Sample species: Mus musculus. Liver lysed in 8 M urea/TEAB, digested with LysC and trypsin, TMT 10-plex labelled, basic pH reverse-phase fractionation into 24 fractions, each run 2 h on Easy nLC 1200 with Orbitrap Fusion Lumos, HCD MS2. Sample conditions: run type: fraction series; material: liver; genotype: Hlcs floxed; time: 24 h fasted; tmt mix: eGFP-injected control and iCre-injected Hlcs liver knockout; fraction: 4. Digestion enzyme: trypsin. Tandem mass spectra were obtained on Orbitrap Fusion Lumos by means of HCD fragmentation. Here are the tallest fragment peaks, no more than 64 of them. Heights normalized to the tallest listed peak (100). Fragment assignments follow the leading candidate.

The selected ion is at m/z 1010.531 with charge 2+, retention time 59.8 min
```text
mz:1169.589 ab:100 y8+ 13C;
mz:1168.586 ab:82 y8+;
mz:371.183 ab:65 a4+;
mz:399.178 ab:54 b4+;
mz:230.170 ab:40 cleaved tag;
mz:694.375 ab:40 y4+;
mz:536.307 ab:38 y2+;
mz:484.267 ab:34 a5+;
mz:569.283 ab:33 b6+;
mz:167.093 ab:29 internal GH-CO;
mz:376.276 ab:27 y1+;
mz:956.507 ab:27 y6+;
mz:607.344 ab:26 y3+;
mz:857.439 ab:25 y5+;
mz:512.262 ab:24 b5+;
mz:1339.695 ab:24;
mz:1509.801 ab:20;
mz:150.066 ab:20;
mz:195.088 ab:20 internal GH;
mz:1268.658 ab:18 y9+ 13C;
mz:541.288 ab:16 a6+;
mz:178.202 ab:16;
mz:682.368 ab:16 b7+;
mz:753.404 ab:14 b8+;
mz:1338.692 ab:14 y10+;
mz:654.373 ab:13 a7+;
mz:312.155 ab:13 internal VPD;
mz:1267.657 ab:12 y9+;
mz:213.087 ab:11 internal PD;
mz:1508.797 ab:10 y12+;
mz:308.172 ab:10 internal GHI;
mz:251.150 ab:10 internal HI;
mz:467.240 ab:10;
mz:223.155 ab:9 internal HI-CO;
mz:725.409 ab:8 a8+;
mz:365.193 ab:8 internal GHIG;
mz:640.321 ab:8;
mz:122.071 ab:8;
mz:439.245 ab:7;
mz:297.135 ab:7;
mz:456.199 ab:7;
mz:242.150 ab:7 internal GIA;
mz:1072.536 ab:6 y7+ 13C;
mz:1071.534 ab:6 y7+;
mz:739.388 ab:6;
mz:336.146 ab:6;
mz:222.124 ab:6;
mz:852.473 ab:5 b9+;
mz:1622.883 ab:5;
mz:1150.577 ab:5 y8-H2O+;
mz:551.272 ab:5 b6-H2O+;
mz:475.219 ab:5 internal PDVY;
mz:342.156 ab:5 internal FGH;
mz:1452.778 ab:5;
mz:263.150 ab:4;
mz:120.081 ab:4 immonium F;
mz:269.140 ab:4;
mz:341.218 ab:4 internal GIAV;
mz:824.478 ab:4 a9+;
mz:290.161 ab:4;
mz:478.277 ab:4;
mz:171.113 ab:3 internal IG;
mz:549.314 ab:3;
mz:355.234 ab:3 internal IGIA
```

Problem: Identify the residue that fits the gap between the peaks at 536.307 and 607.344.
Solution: The distance between the peaks is 71.037, which fits the residue mass of alanine (A), 71.037.

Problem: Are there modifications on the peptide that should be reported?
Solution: Yes. Modification(s): carbamidomethylation on C16 and a TMT 6/10/11-plex tag on K17.

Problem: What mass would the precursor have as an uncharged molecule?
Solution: Taking the proton mass 1.00728 off the m/z and then multiplying by 2 gives 2019.047 Da.

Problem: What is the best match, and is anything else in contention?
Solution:
1. GFGHIGIAVPDVYSAC[Carbamidomethyl]K[TMT6plex], probability 99%

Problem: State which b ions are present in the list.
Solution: b4, b5, b6, b7, b8 and b9.

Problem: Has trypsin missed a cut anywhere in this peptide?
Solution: There are none.